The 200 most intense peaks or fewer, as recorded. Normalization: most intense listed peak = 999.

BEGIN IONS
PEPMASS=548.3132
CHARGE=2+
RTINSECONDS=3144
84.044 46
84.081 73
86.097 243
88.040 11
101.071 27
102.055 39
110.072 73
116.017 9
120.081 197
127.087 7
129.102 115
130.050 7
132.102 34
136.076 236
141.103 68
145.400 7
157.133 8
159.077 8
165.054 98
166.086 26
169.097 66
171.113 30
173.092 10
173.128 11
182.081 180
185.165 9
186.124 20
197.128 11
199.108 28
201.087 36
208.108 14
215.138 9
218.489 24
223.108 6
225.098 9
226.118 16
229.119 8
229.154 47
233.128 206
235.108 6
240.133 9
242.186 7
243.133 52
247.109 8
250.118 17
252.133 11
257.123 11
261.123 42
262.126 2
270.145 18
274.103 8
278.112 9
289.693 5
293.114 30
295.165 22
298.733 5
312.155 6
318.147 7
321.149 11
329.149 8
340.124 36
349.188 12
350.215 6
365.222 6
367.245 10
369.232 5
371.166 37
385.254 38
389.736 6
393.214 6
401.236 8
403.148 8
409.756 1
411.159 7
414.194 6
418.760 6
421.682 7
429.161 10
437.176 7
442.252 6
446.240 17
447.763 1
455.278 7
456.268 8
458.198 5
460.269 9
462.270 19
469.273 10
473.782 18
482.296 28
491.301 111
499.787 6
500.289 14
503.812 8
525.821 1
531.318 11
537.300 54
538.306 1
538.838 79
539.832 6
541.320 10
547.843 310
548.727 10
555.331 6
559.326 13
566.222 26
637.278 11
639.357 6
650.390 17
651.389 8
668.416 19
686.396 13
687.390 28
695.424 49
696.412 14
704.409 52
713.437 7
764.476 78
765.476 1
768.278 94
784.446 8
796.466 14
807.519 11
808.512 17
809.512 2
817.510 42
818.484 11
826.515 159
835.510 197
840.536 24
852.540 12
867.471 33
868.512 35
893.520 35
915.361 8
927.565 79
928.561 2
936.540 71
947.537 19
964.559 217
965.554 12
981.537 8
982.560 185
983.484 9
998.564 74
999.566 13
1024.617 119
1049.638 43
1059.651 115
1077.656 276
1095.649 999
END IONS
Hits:
1. PYGKIKNYI, confident
Mods: none | Molecular formula: C53H82N12O13 | Precursor error: -0.5 ppm | Intensity explained: 20% | Backbone bonds with an ion: 7 of 8 | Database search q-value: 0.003 | Taxon: Homo sapiens | Measured neutral mass: 1094.612 Da | Residues whose order the peaks leave open: K6-N7
Identified fragments: y1 132.102; y2 295.165; y4 537.300; y5 650.390; y7 835.510; y8 998.564; y8^2 499.787; b2 261.123; b3 318.147; b4 446.240; b5 559.326; b7^2 401.236; y7-NH3 818.484; y8-NH3 981.537; b5-H2O 541.320; b7-NH3 784.446; a2 233.128; imm(K-NH3) 84.081; imm(L/I) 86.097; imm(Y) 136.076; b2 isotope 262.126; y4 isotope 538.306; y5 isotope 651.389; y8 isotope 999.566

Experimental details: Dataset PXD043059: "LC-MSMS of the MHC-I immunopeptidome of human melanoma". Derived from Homo sapiens. These are peptides measured without any protease digest. These spectra were measured on orbitrap.